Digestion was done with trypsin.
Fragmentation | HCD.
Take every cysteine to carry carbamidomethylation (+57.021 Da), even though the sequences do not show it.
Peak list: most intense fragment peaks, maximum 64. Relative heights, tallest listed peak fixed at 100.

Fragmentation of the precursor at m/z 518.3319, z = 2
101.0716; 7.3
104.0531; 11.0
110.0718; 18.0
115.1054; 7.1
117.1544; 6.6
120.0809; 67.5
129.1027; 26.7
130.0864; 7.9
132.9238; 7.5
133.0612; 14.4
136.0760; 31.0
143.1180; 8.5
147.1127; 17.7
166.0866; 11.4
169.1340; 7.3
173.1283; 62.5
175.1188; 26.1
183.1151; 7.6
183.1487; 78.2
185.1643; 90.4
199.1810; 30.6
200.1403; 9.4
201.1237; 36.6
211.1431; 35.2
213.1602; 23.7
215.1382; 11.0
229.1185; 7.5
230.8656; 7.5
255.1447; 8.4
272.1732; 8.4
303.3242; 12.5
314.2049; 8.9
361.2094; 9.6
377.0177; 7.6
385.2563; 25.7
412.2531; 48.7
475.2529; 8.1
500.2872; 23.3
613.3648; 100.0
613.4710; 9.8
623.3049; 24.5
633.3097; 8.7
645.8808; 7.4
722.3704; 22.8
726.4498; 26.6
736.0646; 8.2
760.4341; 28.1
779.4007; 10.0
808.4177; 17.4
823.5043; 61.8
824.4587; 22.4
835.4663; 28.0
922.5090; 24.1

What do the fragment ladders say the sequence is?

For precursor m/z 518.3319 and charge 2+: neutral mass 1034.649 Da.

Here is the y series, read from the C-terminus and starting from water plus a proton (19.018):
y1 175.1188: +156.1010 = R
y2 272.1732: +97.0544 = P
y3 385.2563: +113.0831 = L/I
y4 500.2872: +115.0309 = D
y5 613.3648: +113.0776 = L/I
y6 726.4498: +113.0850 = L/I
y7 823.5043: +97.0545 = P
How far from the last y ion to MH+? 212.15 = perhaps L/I + V (order unknown)

Reading, N- to C-terminus: <212.15>PLLDLPR (unresolved stretches are given as masses). I and L are not distinguished.

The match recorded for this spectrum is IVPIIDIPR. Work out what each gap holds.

212.15 Da is IV, whose residues add up to 212.152.
The peptide's calculated mass is 1034.649 Da.

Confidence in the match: secure
Annotated peaks: 175.1188: y1, 185.1643: a2, 213.1602: b2, 255.1447: y2-NH3, 272.1732: y2, 385.2563: y3, 412.2531: y7++, 500.2872: y4, 613.3648: y5, 726.4498: y6, 823.5043: y7